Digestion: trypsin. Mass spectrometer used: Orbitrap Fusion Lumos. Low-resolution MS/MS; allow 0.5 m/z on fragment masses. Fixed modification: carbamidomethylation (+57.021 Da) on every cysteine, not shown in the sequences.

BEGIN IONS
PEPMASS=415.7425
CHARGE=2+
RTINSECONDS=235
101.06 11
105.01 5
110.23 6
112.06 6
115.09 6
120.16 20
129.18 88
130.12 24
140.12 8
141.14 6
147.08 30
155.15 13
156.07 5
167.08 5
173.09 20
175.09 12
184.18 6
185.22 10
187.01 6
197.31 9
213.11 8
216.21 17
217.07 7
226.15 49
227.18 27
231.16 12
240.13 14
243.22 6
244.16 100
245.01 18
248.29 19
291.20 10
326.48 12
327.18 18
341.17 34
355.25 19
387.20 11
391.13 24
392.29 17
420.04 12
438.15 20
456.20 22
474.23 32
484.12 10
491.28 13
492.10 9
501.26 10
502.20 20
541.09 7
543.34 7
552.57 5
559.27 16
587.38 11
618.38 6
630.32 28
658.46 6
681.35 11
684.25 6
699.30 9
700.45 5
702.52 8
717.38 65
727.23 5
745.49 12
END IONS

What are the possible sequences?
KDLVMPK
Estimated confidence: 0.98
Lower-ranked matches: nothing close

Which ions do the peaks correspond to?
a1 = 101.06, y1-H2O = 129.18, y1 = 147.08, y2-H2O or b2-H2O = 226.15, y2 = 244.16, b4-H2O = 438.15, b4 or y4-H2O = 456.20, y4 = 474.23, a5 = 559.27, y5 = 587.38

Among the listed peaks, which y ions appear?
y1, y2, y4 and y5.